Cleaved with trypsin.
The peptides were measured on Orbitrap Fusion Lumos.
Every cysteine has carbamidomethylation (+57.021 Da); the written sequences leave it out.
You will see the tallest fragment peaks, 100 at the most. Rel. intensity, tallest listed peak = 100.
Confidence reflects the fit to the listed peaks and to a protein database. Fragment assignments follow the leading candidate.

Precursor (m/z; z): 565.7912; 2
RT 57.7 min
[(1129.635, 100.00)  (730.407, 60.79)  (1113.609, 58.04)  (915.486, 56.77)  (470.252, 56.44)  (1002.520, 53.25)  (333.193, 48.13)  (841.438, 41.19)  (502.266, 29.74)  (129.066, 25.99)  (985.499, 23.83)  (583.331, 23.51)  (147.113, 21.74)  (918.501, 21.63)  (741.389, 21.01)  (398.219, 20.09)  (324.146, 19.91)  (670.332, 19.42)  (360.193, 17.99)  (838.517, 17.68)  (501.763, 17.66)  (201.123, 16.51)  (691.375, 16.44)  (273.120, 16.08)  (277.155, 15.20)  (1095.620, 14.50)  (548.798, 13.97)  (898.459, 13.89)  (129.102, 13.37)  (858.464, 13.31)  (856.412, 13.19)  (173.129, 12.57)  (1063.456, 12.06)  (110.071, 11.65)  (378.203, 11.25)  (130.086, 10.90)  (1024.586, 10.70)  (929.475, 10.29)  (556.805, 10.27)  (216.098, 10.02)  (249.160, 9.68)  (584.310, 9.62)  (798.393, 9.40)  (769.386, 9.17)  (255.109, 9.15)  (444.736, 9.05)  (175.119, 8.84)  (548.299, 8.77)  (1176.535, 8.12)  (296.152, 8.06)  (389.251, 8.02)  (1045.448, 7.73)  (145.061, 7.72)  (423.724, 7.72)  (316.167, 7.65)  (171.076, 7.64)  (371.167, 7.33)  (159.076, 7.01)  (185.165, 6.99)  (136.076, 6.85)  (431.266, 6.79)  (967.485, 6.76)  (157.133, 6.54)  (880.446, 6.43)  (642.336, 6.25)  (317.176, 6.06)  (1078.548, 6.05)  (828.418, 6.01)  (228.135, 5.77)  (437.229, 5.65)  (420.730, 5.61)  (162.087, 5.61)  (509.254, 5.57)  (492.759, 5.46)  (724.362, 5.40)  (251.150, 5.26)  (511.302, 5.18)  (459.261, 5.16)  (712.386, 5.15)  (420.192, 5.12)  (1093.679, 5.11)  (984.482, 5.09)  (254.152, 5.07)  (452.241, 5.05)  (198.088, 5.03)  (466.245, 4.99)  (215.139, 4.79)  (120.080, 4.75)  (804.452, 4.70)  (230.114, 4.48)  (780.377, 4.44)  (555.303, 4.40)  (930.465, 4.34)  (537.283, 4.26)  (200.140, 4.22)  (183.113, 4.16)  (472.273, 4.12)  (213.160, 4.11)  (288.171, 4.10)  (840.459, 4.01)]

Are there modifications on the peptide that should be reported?
Nope.

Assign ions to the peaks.
immonium H: 110.071
immonium F: 120.080
b2: 129.066
y1-18: 129.102
y1-17: 130.086
int(SG): 145.061
y1: 147.113
int(AS): 159.076
b3-18: 198.088
b3: 216.098
int(LH): 251.150
b4-18: 255.109
b4: 273.120
int(HW-28): 296.152
y2-17: 316.167
int(HW): 324.146
y2: 333.193
int(FLH): 398.219
int(SGQF): 420.192
int(LHW): 437.229
y3-18: 452.241
y3: 470.252
y8-18^2: 492.759
y8^2: 501.763
y9^2: 537.283
y4: 583.331
y5: 730.407
b8-18: 780.377
b8: 798.393
y6-17: 841.438
y6: 858.464
y7-17: 898.459
y7: 915.486
b9: 984.482
y8-17: 985.499
y8: 1002.520

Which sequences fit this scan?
{"GASGQFLHWK": "firm, 99%"}

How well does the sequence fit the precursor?
Calculation gives m/z 565.7907, hence an error of +0.9 ppm.

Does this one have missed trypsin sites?
No missed sites.

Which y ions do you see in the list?
y1, y2, y3, y4, y5, y6, y7, y8 and y9.